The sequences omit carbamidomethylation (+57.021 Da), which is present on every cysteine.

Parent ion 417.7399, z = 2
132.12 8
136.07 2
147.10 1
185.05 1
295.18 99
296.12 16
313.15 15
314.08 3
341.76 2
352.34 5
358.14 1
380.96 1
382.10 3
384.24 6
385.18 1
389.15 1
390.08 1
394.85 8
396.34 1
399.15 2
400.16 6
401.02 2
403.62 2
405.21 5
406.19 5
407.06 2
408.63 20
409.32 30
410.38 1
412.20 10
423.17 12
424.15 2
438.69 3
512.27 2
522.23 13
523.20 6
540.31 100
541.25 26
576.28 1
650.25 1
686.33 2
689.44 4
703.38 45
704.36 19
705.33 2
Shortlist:
  IAQVQYL, probability 0.99
Modifications: none; Chemical formula: C39H63N9O11; Precursor error: +0.7 ppm; Explained intensity: 73%; Taxon: Escherichia coli; Peptide ends: one end was not made by the enzyme
Peak labels: 132.12 = y(1), 295.18 = y(2), 313.15 = b(3), 384.24 = a(4), 405.21 = y(3)-18, 408.63 = parent-18^2, 412.20 = b(4), 423.17 = y(3), 424.15 = y(3) iso1, 522.23 = y(4), 540.31 = b(5), 541.25 = b(5) iso1, 686.33 = b(6)-17, 703.38 = b(6)

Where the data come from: This one is from Escherichia coli. Sample details: method: C18 nanoLC, Orbitrap Fusion Lumos, positive mode, DDA CID. Digestion of the proteins employed trypsin. Dissociation method: CID. Fragment tolerance: 0.5 m/z.